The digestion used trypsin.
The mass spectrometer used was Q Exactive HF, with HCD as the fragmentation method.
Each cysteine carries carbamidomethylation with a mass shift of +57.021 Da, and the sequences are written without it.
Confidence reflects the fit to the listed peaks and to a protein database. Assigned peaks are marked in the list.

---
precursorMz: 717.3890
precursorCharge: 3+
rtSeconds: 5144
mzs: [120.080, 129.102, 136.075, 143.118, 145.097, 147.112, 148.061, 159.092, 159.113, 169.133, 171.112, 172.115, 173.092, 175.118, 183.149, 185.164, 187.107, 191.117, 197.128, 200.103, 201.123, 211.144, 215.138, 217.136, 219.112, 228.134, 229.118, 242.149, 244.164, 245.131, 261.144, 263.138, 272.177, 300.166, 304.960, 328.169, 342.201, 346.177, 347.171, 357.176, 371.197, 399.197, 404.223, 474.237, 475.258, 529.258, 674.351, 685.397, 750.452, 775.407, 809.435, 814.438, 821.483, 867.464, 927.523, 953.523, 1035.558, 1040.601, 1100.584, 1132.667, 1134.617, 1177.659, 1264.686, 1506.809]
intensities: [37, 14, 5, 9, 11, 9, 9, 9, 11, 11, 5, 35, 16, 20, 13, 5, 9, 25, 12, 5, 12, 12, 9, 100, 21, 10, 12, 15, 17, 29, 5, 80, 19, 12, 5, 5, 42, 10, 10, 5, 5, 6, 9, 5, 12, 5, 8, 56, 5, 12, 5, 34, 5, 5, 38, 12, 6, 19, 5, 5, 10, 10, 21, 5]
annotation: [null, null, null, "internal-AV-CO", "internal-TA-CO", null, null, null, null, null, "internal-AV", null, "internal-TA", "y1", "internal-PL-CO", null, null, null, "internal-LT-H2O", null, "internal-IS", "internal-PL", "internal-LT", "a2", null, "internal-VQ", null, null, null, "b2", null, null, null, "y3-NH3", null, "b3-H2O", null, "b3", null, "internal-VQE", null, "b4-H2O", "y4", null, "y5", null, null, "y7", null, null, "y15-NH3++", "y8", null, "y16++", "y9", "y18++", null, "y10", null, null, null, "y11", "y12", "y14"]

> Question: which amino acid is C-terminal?
R, that is, arginine.

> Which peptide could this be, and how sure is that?
MLTAVQEISHLIEPLASAAR
Reliability: 0.99